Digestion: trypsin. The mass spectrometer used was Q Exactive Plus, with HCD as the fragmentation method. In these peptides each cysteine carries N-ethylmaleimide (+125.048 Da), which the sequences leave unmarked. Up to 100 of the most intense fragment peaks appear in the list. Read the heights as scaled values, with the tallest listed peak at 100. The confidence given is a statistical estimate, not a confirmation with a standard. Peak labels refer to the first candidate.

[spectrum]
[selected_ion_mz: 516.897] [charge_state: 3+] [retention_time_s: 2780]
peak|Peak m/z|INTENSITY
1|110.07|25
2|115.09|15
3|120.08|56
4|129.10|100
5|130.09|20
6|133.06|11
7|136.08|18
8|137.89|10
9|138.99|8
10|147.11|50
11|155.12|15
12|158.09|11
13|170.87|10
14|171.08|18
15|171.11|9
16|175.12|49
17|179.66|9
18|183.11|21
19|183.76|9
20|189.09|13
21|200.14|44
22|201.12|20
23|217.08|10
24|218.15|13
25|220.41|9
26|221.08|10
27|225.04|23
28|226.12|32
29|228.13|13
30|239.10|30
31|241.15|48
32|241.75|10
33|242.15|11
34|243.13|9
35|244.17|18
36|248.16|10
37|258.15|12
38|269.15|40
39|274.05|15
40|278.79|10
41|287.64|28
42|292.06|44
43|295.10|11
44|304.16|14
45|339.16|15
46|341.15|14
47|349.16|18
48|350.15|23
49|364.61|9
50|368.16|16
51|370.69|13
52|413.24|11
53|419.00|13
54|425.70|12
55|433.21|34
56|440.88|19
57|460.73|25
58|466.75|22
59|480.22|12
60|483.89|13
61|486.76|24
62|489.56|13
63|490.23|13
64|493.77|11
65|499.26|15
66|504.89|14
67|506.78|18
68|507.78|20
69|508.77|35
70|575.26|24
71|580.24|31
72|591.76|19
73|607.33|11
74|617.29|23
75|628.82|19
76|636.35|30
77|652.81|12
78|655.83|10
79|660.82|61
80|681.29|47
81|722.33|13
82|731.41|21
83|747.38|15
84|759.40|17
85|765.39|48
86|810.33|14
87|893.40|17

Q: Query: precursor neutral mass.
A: Neutral mass = 3 × (m/z − 1.00728) = 1547.669 Da.

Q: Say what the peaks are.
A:
175.12 y1
304.16 y2
433.21 y3
580.24 y4
681.29 y5
341.15 y5++
810.33 y6
591.76 y9++
158.09 y1-NH3
617.29 y5-CH4SO
893.40 y7-CH4SO
349.16 b3-H2O
350.15 b3-NH3
575.26 b5-NH3
287.64 b5-H2O++
722.33 b6-NH3
425.70 b7-H2O++
110.07 imm(H)
120.08 imm(F)

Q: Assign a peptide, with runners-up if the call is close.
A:
1. QTHPQFETM[Oxidation]EER 99%

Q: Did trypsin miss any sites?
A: No.

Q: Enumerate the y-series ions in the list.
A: y1, y2, y3, y4, y5, y6 and y9.